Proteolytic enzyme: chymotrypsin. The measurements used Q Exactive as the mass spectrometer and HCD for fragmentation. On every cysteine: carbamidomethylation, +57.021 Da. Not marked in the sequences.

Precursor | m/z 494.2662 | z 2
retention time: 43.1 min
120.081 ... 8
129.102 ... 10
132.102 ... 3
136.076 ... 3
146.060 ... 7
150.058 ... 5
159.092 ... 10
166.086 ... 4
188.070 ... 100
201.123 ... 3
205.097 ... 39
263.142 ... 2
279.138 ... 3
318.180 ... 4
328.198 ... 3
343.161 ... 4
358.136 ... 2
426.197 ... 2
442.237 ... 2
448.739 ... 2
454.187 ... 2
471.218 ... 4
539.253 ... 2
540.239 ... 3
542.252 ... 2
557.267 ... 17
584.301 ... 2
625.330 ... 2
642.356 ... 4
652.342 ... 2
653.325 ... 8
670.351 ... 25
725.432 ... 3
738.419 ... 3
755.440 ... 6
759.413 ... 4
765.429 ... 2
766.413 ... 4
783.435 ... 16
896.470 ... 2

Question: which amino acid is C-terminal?
Tryptophan (W)

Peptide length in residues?
Residues: 8.

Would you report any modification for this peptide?
Negative.

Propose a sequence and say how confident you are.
{"KAQNDLIW": "99%"}

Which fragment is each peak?
159.092 → immonium W
205.097 → y1
279.138 → b5²⁺
318.180 → y2
328.198 → b3
343.161 → internal NDL
358.136 → internal QND
442.237 → b4
471.218 → internal QNDL
539.253 → b5-H2O
540.239 → b5-NH3
557.267 → b5
642.356 → a6
652.342 → b6-H2O
653.325 → b6-NH3
670.351 → b6
755.440 → a7
765.429 → b7-H2O
766.413 → b7-NH3
783.435 → b7

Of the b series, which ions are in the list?
b3, b4, b5, b6 and b7.

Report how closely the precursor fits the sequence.
The theoretical value, m/z 494.2665, yields a relative error of -0.7 ppm.

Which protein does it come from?
Poly [ADP-ribose] polymerase 1 (PARP1, P09874), residues 239 to 246.

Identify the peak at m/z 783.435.
m/z 783.435, ion b7, the first 7 residues (KAQNDLI), charge 1+.